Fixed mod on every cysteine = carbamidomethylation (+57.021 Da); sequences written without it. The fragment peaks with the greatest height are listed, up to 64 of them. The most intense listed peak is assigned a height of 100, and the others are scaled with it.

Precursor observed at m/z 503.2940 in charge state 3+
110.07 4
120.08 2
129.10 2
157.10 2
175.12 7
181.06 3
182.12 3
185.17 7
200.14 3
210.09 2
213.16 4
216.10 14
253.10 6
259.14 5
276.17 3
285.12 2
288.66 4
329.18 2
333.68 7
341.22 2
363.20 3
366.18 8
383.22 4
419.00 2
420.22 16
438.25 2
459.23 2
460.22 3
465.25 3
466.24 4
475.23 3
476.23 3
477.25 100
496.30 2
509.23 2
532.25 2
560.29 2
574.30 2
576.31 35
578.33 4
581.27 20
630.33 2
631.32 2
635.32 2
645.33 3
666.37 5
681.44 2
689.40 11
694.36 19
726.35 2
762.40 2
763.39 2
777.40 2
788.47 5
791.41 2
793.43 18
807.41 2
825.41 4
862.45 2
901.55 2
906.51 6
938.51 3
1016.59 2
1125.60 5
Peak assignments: y1 = 175.12; y2 = 276.17; y3 = 363.20; y4 = 420.22; y5 = 477.25; y6 = 576.31; y6²⁺ = 288.66; y7 = 689.40; y8 = 788.47; y9 = 901.55; y10 = 1016.59; y2-NH3 = 259.14; y5-H2O = 459.23; y5-NH3 = 460.22; int. VG-CO = 129.10; int. VG = 157.10; int. IV-CO = 185.17; int. IV = 213.16; int. HD = 253.10; int. IHD = 366.18; int. HDIV = 465.25; imm H = 110.07
Potential peptides: {"(ac)-AKIHDIVLVGGSTR": 0.98}
Monoisotopic mass: 1506.8518 Da; Mass error: +5.5 ppm; Explained intensity: 57%; Source protein: Heat shock 70 kDa protein 1-like (HSPA1L, P34931); Position in protein: 331-344; Species: Homo sapiens

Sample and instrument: Source organism: Homo sapiens. The proteins had been digested by trypsin. Precursor fragmentation: HCD.